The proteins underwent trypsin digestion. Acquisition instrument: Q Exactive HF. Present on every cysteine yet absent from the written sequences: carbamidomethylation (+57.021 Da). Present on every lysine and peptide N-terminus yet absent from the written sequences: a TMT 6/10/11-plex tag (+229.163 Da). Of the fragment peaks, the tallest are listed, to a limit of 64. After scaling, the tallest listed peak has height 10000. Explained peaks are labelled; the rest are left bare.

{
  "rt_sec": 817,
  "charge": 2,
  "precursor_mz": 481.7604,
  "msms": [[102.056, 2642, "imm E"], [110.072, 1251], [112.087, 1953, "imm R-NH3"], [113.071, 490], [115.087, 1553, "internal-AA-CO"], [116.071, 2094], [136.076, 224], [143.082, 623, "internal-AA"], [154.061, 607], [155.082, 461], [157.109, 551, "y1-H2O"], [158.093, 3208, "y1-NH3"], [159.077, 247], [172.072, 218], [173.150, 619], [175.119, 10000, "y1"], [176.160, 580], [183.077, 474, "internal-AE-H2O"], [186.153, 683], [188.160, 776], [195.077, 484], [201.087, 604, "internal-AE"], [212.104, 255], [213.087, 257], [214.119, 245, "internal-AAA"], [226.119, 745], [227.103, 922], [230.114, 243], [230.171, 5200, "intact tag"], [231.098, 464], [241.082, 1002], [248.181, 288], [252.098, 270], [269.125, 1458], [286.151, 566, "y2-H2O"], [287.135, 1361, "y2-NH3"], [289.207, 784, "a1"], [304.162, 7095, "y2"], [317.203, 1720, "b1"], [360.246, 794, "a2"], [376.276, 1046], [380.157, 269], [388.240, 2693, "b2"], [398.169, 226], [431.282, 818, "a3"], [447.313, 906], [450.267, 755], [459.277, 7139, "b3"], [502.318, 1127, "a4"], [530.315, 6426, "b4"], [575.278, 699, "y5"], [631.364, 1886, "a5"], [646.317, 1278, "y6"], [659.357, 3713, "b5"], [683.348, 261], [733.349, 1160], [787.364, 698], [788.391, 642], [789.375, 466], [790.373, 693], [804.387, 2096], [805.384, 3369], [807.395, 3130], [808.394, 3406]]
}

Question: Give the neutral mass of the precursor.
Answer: It is 961.506 Da, since (m/z − 1.00728) × 2 gives that value.

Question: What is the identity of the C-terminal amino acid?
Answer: Arginine (R).

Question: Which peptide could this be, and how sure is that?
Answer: SAAAEER
Match confidence: almost certain, 99%

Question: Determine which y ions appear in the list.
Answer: y1, y2, y5 and y6.

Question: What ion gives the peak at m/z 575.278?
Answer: m/z 575.278 is labelled y5, which refers to the last 5 residues (AAEER), charge 1+.

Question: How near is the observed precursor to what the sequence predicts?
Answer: By calculation the m/z is 481.7589, which means an error of +3.2 ppm.

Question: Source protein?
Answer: Cytoskeleton-associated protein 2-like (Ckap2l, Q7TS74), residues 9 to 15 (shared; other genes: 1).